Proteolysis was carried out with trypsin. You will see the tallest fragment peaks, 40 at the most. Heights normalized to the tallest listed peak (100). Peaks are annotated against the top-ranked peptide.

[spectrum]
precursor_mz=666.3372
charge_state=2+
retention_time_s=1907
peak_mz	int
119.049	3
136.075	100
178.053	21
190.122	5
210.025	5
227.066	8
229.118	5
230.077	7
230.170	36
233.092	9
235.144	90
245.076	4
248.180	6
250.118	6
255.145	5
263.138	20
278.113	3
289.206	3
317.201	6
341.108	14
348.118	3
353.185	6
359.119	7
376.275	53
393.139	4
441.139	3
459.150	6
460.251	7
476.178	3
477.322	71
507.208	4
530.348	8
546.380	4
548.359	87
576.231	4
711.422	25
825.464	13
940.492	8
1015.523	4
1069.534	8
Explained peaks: Y immonium (136.075); internal ED-H2O (227.066); internal VE (229.118); internal DN (230.077); intact tag (230.170); a2+ (235.144); internal ED (245.076); internal NY-CO (250.118); b2+ (263.138); internal NY (278.113); internal EDN-H2O (341.108); internal EDN (359.119); y1+ (376.275); internal DNY (393.139); y2+ (477.322); b4+ (507.208); y3-H2O+ (530.348); y3+ (548.359); y4+ (711.422); y5+ (825.464); y6+ (940.492); y7+ (1069.534)
Match: YVEDNYATK[+229.1629] - 99%
PTMs: a TMT 6/10/11-plex tag on K9; Formula: C57[13C]4H91N12[15N]O20; Theoretical neutral mass: 1330.6608 Da; Precursor mass error: -0.7 ppm; Cleavages seen: 7 of 8; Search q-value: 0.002; Observed mass: 1330.660 Da; Order taken from the database: Y1-V2